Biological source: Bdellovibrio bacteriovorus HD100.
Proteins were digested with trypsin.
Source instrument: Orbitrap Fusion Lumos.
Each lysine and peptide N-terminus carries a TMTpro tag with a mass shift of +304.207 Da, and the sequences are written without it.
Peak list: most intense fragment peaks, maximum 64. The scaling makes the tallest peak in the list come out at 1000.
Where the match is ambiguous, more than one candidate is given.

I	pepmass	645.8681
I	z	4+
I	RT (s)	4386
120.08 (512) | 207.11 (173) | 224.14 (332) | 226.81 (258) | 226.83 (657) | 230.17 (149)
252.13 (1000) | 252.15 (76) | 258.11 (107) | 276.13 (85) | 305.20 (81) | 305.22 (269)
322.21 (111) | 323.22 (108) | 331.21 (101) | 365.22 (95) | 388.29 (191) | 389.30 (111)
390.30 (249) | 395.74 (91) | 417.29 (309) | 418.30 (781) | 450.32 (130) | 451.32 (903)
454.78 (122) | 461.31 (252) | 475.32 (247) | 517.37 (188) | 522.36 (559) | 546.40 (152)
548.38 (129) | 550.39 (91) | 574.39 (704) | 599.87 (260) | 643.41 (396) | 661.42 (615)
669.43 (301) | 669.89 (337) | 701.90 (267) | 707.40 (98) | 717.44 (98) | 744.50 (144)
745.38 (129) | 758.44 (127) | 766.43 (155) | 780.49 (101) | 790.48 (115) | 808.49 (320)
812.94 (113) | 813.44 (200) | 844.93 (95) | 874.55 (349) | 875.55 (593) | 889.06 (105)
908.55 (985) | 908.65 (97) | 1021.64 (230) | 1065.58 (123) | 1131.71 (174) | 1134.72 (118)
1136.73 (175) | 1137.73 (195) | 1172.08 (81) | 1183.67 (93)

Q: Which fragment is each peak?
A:
ion	m/z
immonium F	120.08
cleaved tag	305.22
a1	390.30
b1	418.30
y1	451.32
b2	475.32
y2	522.36
a3	546.40
b3	574.39
y5^2	599.87
b4-H2O	643.41
b4	661.42
y7-CH4SO^2	669.89
y7^2	701.90
y8^2	758.44
y4	766.43
a5	780.49
b5-H2O	790.48
b5	808.49
b7	1065.58

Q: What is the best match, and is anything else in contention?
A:
1. IGVSFQELGM[+15.9949]KDEAK (99%)

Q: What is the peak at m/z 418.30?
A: Peak m/z 418.30 -> b1: the first residue (I), charge 1+.

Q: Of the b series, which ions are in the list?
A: b1, b2, b3, b4, b5 and b7.

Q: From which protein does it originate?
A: Uncharacterized protein (Bd0635, Q6MQ49), residues 181 to 195.